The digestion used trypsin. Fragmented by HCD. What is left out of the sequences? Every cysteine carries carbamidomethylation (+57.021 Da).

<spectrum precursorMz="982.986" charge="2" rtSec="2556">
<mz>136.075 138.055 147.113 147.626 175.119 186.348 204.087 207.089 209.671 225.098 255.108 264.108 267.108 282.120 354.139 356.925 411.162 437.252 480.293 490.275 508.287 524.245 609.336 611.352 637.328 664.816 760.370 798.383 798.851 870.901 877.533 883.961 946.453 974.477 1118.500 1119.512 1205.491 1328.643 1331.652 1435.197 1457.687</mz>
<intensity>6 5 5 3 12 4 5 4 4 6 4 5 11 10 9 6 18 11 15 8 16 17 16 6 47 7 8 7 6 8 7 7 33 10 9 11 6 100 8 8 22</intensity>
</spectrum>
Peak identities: 175.12: y(1)+; 437.25: y(3)+; 760.37: y(6)+; 946.45: y(7)+; 1118.50: y(9)+; 1328.64: y(11)+; 664.82: y(11)++; 1457.69: y(12)+; 508.29: b(5)+; 637.33: b(6)+; 490.28: b(5)-H2O+; 480.29: a(5)+; 609.34: a(6)+; 974.48: precursor-NH3++; 207.09: int SH-H2O; 225.10: int SH; 264.11: int GSH-H2O; 267.11: int HE; 282.12: int GSH; 354.14: int SHE; 411.16: int GSHE; 136.08: imm. Y; 1119.51: y(9)+ isotope
Possible sequences:
1. ILGSHEPIGDWGHEYVR - 90%
Backbone bonds with an ion: 7 of 16
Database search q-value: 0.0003
Neutral mass: 1963.957 Da